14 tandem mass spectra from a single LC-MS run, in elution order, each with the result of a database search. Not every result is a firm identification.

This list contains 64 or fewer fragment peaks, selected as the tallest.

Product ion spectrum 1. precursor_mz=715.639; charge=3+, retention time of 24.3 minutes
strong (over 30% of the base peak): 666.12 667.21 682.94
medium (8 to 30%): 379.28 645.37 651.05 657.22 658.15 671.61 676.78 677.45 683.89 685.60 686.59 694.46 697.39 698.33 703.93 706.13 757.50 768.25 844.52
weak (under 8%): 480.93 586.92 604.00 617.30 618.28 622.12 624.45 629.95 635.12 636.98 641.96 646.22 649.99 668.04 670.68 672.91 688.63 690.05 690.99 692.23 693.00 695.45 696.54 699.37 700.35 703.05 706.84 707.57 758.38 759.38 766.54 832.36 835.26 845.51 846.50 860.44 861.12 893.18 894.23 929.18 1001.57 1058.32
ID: RAAS[Phospho]DGQYENQSPEATSPR picked at isotope +1 25%
Ion assignments:
379.28	y7++
480.93	b9-H3PO4++
586.92	b10++
645.37	b12-H3PO4++
651.05	b11++
682.94	p-H3PO4+++
690.05	y12++
694.46	b12++
757.50	y7
844.52	y8 or b16-H3PO4++
1058.32	b9

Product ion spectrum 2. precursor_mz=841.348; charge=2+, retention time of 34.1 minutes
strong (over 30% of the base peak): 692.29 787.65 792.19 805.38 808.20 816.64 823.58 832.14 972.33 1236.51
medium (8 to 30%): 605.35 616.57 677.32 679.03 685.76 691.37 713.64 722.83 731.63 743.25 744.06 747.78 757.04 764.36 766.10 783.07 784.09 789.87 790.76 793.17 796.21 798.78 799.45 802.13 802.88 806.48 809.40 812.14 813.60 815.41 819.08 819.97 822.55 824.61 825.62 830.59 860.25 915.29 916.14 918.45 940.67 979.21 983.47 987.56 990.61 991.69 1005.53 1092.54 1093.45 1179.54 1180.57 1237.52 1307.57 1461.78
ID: SSEAAGSSSLISHC[Carbamidomethyl]SSD 99%
PTMs: carbamidomethylation on C14
Molecular formula: C64H104N20O31S
Cleavages seen: 10 of 16
Stretches of unproven order: S1-A4, H13-S15, S16-D17
Ion assignments:
605.35	y5
677.32	b8
692.29	y6
764.36	b9
805.38	y7
806.48	y7 isotope
832.14	p-H2O++
918.45	y8
990.61	b11
991.69	b11 isotope
1005.53	y9
1092.54	y10
1093.45	y10 isotope
1179.54	y11
1180.57	y11 isotope
1236.51	y12
1237.52	y12 isotope
1307.57	y13
1461.78	b15

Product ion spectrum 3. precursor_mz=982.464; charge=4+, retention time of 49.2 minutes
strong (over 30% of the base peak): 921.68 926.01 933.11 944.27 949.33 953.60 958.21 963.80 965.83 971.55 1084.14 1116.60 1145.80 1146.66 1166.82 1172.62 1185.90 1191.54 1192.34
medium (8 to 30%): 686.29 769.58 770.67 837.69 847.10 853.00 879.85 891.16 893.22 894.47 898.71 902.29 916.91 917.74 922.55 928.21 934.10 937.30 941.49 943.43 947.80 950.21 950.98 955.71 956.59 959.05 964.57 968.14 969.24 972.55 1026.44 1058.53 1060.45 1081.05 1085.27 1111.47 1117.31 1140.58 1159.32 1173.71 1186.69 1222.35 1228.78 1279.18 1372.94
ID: LLQGPAPSSPSKAPHSPES[Phospho]PGHSDNPQSSPDSLEASPR picked at isotope +1 25% or LLQGPAPSS[Phospho]PSKAPHSPESPGHSDNPQSSPDSLEASPR picked at isotope +1 15% or LLQGPAPSSPSKAPHS[Phospho]PESPGHSDNPQSSPDSLEASPR picked at isotope +1 10%
The doubt is over which residue is modified.
Ion assignments under the best match:
926.01	b19-H3PO4++
958.21	p-H3PO4++++
971.55	y9
972.55	y9 isotope
1058.53	y10
1084.14	y31+++
1172.62	b24-H3PO4++ or y34+++
1185.90	y22++
1191.54	y35+++

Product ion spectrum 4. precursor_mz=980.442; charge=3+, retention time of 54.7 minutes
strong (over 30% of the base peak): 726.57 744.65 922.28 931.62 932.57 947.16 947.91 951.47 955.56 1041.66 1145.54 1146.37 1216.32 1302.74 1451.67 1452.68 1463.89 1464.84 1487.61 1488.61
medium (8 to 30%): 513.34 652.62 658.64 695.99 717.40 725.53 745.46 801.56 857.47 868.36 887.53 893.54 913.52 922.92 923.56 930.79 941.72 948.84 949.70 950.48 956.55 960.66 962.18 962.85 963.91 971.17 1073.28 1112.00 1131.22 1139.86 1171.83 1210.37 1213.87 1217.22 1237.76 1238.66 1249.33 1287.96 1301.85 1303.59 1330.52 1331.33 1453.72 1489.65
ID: TPSKDQEAPSPEALPSPGQES[Phospho]PDGPSPR picked at isotope +1 70% or TPSKDQEAPSPEALPS[Phospho]PGQESPDGPSPR picked at isotope +1 15%
The doubt is over which residue is modified.
Ion assignments under the best match:
513.34	y5
717.40	b14-H2O++
725.53	y7
726.57	b14++
744.65	y14++
857.47	b8
923.56	y9-H3PO4
947.91	p-H3PO4+++
949.70	y18++
1041.66	y20++
1213.87	b23++
1451.67	b14
1452.68	b14 isotope
1487.61	y14
1488.61	y14 isotope

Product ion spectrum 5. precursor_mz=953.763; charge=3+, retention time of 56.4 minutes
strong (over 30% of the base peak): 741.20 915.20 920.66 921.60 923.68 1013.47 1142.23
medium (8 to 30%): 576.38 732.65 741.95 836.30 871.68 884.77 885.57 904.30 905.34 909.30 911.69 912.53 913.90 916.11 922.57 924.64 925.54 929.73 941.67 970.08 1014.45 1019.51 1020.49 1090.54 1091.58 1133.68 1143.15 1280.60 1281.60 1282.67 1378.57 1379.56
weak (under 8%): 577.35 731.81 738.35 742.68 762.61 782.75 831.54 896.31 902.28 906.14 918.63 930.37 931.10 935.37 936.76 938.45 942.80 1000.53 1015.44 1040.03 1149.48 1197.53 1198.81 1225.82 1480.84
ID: AGGPKPC[Carbamidomethyl]SEEPST[Phospho]PPPVAVGTGEPGGSMK picked at isotope +1 80% or AGGPKPC[Carbamidomethyl]SEEPS[Phospho]TPPPVAVGTGEPGGSMK picked at isotope +1 5%
The doubt is over which residue is modified.
Ion assignments under the best match:
576.38	y6
577.35	y6 isotope
741.20	y16++
782.75	y17-H3PO4++
831.54	y17++
871.68	b18-H3PO4++
911.69	b18-H2O++
923.68	y19++
970.08	b19++
1013.47	b10
1014.45	b10 isotope
1019.51	y11
1040.03	b21-H2O++
1090.54	y12
1091.58	y12 isotope
1142.23	b23++
1197.53	b12
1198.81	b26-H3PO4++
1280.60	b13-H3PO4
1281.60	b13-H3PO4 isotope
1378.57	b13
1379.56	b13 isotope
1480.84	y16

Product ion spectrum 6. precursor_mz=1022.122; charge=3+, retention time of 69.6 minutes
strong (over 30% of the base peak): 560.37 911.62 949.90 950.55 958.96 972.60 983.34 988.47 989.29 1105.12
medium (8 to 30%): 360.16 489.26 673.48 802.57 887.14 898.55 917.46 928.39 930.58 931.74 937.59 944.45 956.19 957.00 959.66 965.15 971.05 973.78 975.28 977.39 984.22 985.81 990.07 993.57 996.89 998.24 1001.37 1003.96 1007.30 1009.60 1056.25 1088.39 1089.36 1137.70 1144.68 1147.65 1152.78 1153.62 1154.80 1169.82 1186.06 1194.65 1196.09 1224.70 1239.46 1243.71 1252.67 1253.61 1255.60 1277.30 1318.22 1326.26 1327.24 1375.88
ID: SEPVSVQKPTVTS[Phospho]VC[Carbamidomethyl]S[Phospho]ESAQELAEGQR picked at isotope +1 60% or SEPVSVQKPTVT[Phospho]SVC[Carbamidomethyl]S[Phospho]ESAQELAEGQR picked at isotope +1 10% or SEPVSVQKPTVTS[Phospho]VC[Carbamidomethyl]SES[Phospho]AQELAEGQR picked at isotope +1 5% or SEPVSVQKPTVT[Phospho]S[Phospho]VC[Carbamidomethyl]SESAQELAEGQR picked at isotope +1 5%
The doubt is over which residue is modified.
Ion assignments under the best match:
360.16	y3
489.26	y4
560.37	y5
673.48	y6
802.57	y7
930.58	y8
949.90	y25+++
983.34	b18-H3PO4++
988.47	b17++
989.29	p-H3PO4+++
1001.37	y9
1056.25	y19-H3PO4++ or y18++
1088.39	y10
1089.36	y10 isotope
1105.12	y19++
1152.78	b11
1153.62	b11 isotope
1196.09	b21++
1243.71	b22-H2O++
1252.67	b22++
1253.61	b12
1277.30	y23-H3PO4++
1326.26	y23++
1375.88	y24++

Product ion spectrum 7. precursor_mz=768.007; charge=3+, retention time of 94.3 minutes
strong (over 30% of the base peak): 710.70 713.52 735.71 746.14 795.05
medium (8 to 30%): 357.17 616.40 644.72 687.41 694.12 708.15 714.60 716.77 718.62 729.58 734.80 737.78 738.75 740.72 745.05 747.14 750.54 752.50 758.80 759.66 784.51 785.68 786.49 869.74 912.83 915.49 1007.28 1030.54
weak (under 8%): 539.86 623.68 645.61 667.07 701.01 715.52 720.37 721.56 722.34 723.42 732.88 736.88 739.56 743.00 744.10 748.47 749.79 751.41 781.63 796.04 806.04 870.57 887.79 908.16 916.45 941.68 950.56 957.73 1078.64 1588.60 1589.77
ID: KAYS[Phospho]FC[Carbamidomethyl]GTVEYMAPEVVNR picked at isotope +1 75% or KAYSFC[Carbamidomethyl]GT[Phospho]VEYMAPEVVNR picked at isotope +1 15%
The doubt is over which residue is modified.
Ion assignments under the best match:
357.17	y6++
539.86	y9++
616.40	y5
644.72	b11-H3PO4++ or y11-H2O++
694.12	b11++
710.70	b12-H3PO4++
713.52	y6
714.60	y6 isotope
732.88	y13++
746.14	b13-H3PO4++
750.54	b12-H2O++
784.51	y7
795.05	b13++
908.16	b15++
915.49	y8
916.45	y8 isotope
1007.28	b17++
1078.64	y9
1588.60	b13
1589.77	b13 isotope

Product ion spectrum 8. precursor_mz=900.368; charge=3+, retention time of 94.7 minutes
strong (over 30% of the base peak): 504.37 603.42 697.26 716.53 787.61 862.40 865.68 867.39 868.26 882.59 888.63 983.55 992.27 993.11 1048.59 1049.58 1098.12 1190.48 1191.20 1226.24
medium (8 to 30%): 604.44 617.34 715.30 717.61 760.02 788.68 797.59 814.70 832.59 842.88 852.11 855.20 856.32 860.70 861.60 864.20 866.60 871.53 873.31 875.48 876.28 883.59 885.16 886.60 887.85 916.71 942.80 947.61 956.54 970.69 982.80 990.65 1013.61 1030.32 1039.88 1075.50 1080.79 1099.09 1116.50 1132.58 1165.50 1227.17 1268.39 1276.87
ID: M[Oxidation]SDS[Phospho]PTPC[Carbamidomethyl]SGSSFEDTEALVNAATK picked at isotope +1 55% or M[Oxidation]S[Phospho]DSPTPC[Carbamidomethyl]SGSSFEDTEALVNAATK picked at isotope +1 10% or M[Oxidation]SDSPT[Phospho]PC[Carbamidomethyl]SGSSFEDTEALVNAATK picked at isotope +1 10%
The doubt is over which residue is modified.
Ion assignments under the best match:
504.37	y5
603.42	y6
604.44	y6 isotope
617.34	b6-H3PO4
697.26	b6-H2O
715.30	b6
716.53	y7
717.61	y7 isotope
787.61	y8
788.68	y8 isotope
832.59	b15-H2O++
842.88	b16-H3PO4++
864.20	y17++
867.39	p-H3PO4+++
916.71	y9
947.61	b17-H2O++
956.54	b17++
992.27	b18++ or y19++
1048.59	b19++
1098.12	b20++
1116.50	b10
1132.58	y11
1190.48	b22++
1226.24	b23++
1276.87	b24++

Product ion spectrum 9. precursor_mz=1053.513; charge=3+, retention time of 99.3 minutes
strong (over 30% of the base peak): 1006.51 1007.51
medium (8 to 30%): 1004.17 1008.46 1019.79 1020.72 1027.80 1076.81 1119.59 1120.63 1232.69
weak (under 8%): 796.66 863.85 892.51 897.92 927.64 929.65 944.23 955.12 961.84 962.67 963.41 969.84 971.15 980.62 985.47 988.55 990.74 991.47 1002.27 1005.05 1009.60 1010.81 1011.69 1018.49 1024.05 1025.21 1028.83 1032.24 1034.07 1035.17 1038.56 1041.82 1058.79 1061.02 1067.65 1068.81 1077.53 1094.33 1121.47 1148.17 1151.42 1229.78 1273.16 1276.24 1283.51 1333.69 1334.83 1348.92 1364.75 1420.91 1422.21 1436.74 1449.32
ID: SKAPGS[Phospho]PVSSLSADQASSSTLLPLNSGEFSR picked at isotope +1 45% or S[Phospho]KAPGSPVSSLSADQASSSTLLPLNSGEFSR picked at isotope +1 15% or SKAPGSPVS[Phospho]SLSADQASSSTLLPLNSGEFSR picked at isotope +1 10% or SKAPGSPVSS[Phospho]LSADQASSSTLLPLNSGEFSR picked at isotope +1 10%
The doubt is over which residue is modified.
Ion assignments under the best match:
971.15	b21-H3PO4++
1006.51	y9
1007.51	y9 isotope
1019.79	b21++
1020.72	p-H3PO4+++
1027.80	b22-H3PO4++
1076.81	b22++
1119.59	y10
1120.63	y10 isotope
1232.69	y11
1333.69	y12
1334.83	y12 isotope
1364.75	b14

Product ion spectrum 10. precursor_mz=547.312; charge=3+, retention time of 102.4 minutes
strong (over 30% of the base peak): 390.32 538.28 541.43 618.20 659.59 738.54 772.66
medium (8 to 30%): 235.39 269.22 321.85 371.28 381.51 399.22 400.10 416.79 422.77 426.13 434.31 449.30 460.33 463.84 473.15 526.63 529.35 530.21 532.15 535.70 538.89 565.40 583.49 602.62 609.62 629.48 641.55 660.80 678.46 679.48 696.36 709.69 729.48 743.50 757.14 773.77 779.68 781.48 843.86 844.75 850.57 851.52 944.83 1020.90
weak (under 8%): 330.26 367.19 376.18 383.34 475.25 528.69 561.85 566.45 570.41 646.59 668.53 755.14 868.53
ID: [Formyl]-HGC[Carbamidomethyl]TVLTALGTILKK 80%
Ion assignments:
330.26	y6++
383.34	b3
390.32	b7-H2O++
399.22	b7++
422.77	y8++
473.15	y9++
529.35	y10++
541.43	p-H2O+++
565.40	b5-H2O
583.49	b5
602.62	y5
618.20	b12-H2O++
629.48	y12++
641.55	y6-H2O
659.59	y6
668.53	a6
678.46	b6-H2O
696.36	b6
709.69	y13++
772.66	y7
773.77	y7 isotope
843.86	y8
868.53	b8
944.83	y9

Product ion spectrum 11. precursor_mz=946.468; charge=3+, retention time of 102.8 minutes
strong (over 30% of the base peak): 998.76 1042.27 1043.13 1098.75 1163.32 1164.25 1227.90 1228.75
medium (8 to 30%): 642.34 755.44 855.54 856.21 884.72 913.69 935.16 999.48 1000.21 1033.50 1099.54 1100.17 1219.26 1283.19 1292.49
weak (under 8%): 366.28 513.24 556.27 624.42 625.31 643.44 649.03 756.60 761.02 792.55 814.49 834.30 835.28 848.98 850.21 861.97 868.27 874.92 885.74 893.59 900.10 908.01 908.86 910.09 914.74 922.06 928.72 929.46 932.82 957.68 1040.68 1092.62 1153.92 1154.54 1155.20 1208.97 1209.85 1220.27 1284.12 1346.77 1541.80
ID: [Formyl]-NLQEEISDLTEQLGEGGKNVHELEK 75%
Ion assignments:
366.28	b3-H2O
513.24	b4
625.31	b5-NH3
642.34	b5
643.44	b5 isotope
649.03	y12++
755.44	b6
756.60	b6 isotope
855.54	b15-H2O++ or y23-H2O+++
868.27	y7
884.72	y16++
929.46	a8
998.76	y18++
1042.27	y19++
1098.75	y20++
1163.32	y21++
1227.90	y22++
1541.80	b13

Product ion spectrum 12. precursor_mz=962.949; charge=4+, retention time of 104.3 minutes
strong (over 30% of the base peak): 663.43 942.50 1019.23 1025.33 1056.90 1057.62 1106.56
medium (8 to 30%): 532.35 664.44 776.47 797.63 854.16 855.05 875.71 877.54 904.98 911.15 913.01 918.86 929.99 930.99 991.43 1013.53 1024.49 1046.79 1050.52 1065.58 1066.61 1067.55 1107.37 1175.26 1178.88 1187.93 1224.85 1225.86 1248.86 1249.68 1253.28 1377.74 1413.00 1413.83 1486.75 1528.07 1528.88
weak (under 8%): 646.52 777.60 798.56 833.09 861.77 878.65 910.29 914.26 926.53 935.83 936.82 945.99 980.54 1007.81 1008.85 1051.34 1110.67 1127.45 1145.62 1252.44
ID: RIEGGS[Phospho]SNVFSMFEQTQ[Deamidated]IQEFKEAFTIMDQNR 25% or RIEGGS[Phospho]SNVFSMFEQ[Deamidated]TQIQEFKEAFTIMDQNR 20% or RIEGGS[Phospho]SNVFSMFEQTQIQEFKEAFTIMDQNR picked at isotope +1 15% or RIEGGSS[Phospho]NVFSMFEQTQIQEFKEAFTIMDQNR picked at isotope +1 15%
Ion assignments under the best match:
532.35	y4
663.43	y5
664.44	y5 isotope
776.47	y6
777.60	y6 isotope
875.71	b15++
877.54	y7
878.65	y7 isotope
918.86	b23+++
942.50	b24+++
980.54	b9
1024.49	y8
1025.33	b26+++
1050.52	y17++
1057.62	y26+++
1106.56	b28+++
1127.45	b10
1187.93	b30+++ or y30-H2O+++
1377.74	b23++
1486.75	b25++

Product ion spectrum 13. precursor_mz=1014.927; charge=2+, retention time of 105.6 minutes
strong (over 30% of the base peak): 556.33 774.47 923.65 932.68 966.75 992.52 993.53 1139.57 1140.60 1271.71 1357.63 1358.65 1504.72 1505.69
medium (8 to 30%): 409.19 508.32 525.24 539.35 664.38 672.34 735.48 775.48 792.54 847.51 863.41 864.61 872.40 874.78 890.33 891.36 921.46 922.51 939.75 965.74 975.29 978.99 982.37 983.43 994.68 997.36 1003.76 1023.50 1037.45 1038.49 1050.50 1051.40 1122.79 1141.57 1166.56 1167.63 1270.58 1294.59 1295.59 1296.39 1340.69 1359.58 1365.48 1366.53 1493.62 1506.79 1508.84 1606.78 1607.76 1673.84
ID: GSS[Phospho]NVFSMFEQAQIQEF 50% or GS[Phospho]SNVFSMFEQAQIQEF 45%
The doubt is over which residue is modified.
Ion assignments under the best match:
409.19	b4-NH3
508.32	b5-NH3
525.24	b5
664.38	y5
672.34	b6
735.48	y6
863.41	y7
872.40	b8-H2O
890.33	b8
992.52	y8
993.53	y8 isotope
1037.45	b9
1139.57	y9
1140.60	y9 isotope
1166.56	b10
1167.63	b10 isotope
1270.58	y10
1294.59	b11
1295.59	b11 isotope
1357.63	y11
1358.65	y11 isotope
1365.48	b12
1366.53	b12 isotope
1493.62	b13
1504.72	y12
1606.78	b14

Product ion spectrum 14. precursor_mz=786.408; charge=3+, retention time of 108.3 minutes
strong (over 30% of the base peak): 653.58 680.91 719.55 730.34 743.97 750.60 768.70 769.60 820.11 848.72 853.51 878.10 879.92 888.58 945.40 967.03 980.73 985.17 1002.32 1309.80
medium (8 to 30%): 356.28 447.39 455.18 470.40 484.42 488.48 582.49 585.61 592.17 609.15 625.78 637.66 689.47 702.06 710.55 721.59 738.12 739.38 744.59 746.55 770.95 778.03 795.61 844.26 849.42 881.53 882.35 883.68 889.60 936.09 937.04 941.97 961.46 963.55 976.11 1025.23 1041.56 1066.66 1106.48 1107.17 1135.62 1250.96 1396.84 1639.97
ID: [Formyl]-VVELLADIVQNSSLEDSQIEK 85%
PTMs: formylation on the N-terminus
Molecular formula: C101H169N25O39
Cleavages seen: 16 of 20
Stretches of unproven order: V1-E3, D16-Q18
Ion assignments:
356.28	b3
582.49	b5
625.78	y11++
653.58	b6
689.47	y12++
719.55	y6
746.55	b14-H2O++
750.60	b7-H2O
768.70	b7
769.60	b7 isotope
795.61	y14++
820.11	b15++
844.26	y15-H2O++
848.72	y7
881.53	b8
882.35	b8 isotope
888.58	y16++
936.09	y17-H2O++
945.40	y17++
961.46	y8
976.11	b18-H2O++
980.73	b9
985.17	b18++
1041.56	b19++
1106.48	b20++
1135.62	y10
1309.80	b12
1396.84	b13

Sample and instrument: The analysed material came from Mus musculus. The sample: material: heart; extract: phosphopeptide enrichment (Fe-IMAC); method: LTQ Orbitrap Velos, CID ion trap MS/MS. The proteins underwent trypsin digestion. Spectra were acquired by CID fragmentation. Fragment m/z values are accurate only to about 0.5.